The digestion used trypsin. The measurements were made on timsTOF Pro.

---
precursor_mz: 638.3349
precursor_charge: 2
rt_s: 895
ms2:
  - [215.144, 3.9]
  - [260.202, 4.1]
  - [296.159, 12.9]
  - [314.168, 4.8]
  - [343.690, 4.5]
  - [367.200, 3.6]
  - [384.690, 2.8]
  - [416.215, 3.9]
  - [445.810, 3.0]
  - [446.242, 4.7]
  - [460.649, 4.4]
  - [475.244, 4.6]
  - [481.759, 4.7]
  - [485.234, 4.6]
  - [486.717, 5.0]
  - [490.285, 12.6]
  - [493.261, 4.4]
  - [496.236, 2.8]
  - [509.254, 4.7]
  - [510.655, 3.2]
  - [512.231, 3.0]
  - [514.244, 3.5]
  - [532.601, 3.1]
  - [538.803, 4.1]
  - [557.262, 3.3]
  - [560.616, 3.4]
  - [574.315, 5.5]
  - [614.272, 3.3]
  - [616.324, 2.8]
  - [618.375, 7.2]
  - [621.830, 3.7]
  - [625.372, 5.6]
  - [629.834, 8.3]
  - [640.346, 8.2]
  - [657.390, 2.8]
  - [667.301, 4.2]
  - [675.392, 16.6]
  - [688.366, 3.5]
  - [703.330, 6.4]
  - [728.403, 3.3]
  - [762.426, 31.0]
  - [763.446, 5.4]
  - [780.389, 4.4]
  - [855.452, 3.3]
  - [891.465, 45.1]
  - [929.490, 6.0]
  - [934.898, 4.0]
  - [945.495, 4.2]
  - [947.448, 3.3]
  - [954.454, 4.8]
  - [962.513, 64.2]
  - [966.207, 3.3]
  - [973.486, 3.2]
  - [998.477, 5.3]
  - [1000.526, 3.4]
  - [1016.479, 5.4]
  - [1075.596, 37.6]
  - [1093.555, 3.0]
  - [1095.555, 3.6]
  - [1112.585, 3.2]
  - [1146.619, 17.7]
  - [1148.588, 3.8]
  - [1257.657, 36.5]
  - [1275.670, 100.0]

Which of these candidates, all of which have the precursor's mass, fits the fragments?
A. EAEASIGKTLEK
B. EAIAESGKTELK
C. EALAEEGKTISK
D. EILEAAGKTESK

Option: B; peptide: EAIAESGKTELK. Count the b and y ions that match: 6 for A, 14 for B, 9 for C and 1 for D.

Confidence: 99%
Peaks accounted for:
260.202,y2
296.159,b3-H2O
314.168,b3
367.200,b4-H2O
384.690,b8-H2O^2
446.242,y8^2
481.759,y9^2
490.285,y4
496.236,b5-H2O
514.244,b5
618.375,y5
629.834,parent-NH3^2
657.390,y6-H2O
675.392,y6
762.426,y7
891.465,y8
945.495,y9-NH3
962.513,y9
998.477,b10-H2O
1016.479,b10
1075.596,y10
1146.619,y11
1275.670,parent